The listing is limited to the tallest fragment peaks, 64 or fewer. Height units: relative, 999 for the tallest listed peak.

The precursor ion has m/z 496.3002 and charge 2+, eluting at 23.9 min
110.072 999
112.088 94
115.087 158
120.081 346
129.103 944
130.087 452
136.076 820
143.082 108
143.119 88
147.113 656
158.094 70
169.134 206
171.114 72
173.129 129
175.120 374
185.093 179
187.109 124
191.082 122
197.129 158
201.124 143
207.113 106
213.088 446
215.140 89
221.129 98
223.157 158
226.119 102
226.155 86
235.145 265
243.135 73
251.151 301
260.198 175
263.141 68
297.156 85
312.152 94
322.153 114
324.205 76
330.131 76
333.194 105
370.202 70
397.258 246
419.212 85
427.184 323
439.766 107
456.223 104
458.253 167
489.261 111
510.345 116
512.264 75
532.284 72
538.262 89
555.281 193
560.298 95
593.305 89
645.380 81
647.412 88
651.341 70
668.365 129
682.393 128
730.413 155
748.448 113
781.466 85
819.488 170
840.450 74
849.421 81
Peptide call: IPVLIHGDK
Match confidence: uncertain, 60%
Not ruled out: IPVLIHDGK - outside chance, 15%
Ion assignments, taking the likeliest candidate: Imm-H = 110.072 | y1-H2O+ = 129.103 | y1-NH3+ = 130.087 | y1+ = 147.113 | y8++ = 439.766 | y4+ = 456.223 | y6+ = 682.393 | y7+ = 781.466

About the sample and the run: Digestion enzyme: trypsin. Precursor fragmentation: HCD.